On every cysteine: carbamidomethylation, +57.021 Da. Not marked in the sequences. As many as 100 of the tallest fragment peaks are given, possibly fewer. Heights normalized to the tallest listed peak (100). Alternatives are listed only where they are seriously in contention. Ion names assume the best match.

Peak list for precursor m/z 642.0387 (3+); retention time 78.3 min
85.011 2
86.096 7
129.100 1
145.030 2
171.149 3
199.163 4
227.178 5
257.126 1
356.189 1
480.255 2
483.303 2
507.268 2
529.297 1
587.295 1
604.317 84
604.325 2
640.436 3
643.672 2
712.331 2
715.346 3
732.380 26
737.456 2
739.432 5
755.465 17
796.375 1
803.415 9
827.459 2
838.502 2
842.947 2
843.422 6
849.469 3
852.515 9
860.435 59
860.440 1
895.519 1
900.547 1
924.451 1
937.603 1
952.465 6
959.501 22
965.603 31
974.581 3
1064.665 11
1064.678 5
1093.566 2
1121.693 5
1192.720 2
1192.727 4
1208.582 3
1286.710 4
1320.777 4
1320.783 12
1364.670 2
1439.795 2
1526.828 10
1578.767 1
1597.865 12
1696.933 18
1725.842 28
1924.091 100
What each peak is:
* 86.096 = L/I immonium
* 227.178 = b2+
* 257.126 = int GAQ
* 480.255 = y9++
* 483.303 = b9++
* 507.268 = y4+
* 587.295 = y5-NH3+
* 604.317 = y5+
* 640.436 = b6+
* 715.346 = y6-NH3+
* 732.380 = y6+
* 737.456 = b7-H2O+
* 755.465 = b7+
* 803.415 = y7+
* 849.469 = y16++
* 852.515 = b8+
* 860.435 = y8+
* 937.603 = a9+
* 959.501 = y9+
* 965.603 = b9+
* 1064.665 = b10+
* 1121.693 = b11+
* 1192.727 = b12+
* 1320.783 = b13+
* 1924.091 = p+
Best hit: ILKATIDPLVGAQPFQGR
Match confidence: 50%
Could also be: IIKATIDPLVGAQPFQGR, 50%
Further peaks fit a co-eluting peptide: ILVASTDGGLAADVRPLVR [z=3] - y14+ 1439.795, y15+ 1526.828, y16+ 1597.865, y17+ 1696.933

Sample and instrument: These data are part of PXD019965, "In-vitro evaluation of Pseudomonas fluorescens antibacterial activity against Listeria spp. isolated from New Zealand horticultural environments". Sample: Pseudomonas fluorescens. Sample conditions: material: cells; medium: BHI broth; time: 24 h growth; extract: whole-cell lysate, tryptic digest. Enzymatic digestion was performed using trypsin. Tandem mass spectra were obtained on TripleTOF 6600.